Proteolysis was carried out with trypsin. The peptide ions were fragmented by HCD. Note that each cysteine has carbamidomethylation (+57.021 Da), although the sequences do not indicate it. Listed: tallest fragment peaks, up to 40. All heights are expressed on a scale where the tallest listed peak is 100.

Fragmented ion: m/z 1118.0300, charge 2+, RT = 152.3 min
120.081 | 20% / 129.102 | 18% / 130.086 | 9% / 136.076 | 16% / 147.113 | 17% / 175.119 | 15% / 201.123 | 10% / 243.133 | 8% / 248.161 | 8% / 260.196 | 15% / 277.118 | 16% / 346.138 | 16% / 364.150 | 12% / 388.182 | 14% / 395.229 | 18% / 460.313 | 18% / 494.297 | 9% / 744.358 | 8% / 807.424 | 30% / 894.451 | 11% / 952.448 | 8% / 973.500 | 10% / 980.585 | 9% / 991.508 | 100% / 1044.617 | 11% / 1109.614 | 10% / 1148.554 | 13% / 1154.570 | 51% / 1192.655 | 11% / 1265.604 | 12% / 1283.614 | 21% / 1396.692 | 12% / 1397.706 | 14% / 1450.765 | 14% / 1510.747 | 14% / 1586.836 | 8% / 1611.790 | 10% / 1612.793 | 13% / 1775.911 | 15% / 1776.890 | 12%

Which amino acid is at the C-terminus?
Lysine, symbol K.

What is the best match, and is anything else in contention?
FESIM[Oxidation]TNLEYPSPSEVFTK
Reliability: 0.99

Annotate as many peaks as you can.
991.508: y9
1154.570: y10
807.424: y7
1283.614: y11
120.081: F immonium
395.229: y3
129.102: y1-H2O
147.113: y1
277.118: b2
136.076: Y immonium
346.138: b3-H2O
1510.747: y13
1397.706: y12 iso1
1612.793: y14 iso1
364.150: b3
1265.604: y11-H2O
1396.692: y12
894.451: y8
201.123: int(SI)
1611.790: y14
973.500: y9-H2O
130.086: y1-NH3
494.297: y4
248.161: y2
243.133: int(LE)
952.448: b8

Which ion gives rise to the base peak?
m/z 991.508: y9, the last 9 residues (PSPSEVFTK), charge 1+.

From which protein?
Centromere/kinetochore protein zw10 homolog (ZW10, O43264), residues 277 to 295.